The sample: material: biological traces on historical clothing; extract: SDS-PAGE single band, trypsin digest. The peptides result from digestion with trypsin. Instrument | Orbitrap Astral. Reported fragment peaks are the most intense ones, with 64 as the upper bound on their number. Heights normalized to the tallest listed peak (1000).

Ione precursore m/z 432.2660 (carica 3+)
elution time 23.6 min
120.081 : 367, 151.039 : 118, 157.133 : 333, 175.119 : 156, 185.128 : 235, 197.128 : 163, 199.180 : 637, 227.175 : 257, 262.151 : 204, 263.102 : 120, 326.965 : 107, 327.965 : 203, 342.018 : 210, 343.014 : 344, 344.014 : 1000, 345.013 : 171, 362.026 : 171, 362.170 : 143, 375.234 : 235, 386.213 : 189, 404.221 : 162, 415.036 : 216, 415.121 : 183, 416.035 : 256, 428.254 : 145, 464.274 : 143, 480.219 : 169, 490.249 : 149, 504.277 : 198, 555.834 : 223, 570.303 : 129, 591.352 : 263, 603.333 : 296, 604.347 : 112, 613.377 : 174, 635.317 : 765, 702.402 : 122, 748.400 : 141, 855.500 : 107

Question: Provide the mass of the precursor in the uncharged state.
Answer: Multiplying (m/z − 1.00728) by 3 gives a neutral mass of 1293.776 Da.

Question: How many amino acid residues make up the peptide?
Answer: The peptide has 12 residues.

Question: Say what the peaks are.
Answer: a2 at 157.133; y1 at 175.119; b2 at 185.128; y3 at 386.213; y7^2 at 428.254; y10^2 at 555.834; y11^2 at 591.352; y5 at 613.377; y7 at 855.500

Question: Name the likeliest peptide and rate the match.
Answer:
- LAALAEIVKPNR, probability 0.99

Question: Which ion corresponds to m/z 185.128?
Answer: mz=185.128; ion=b2; description=the first 2 residues (LA), charge 1+

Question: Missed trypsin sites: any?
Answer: No missed sites.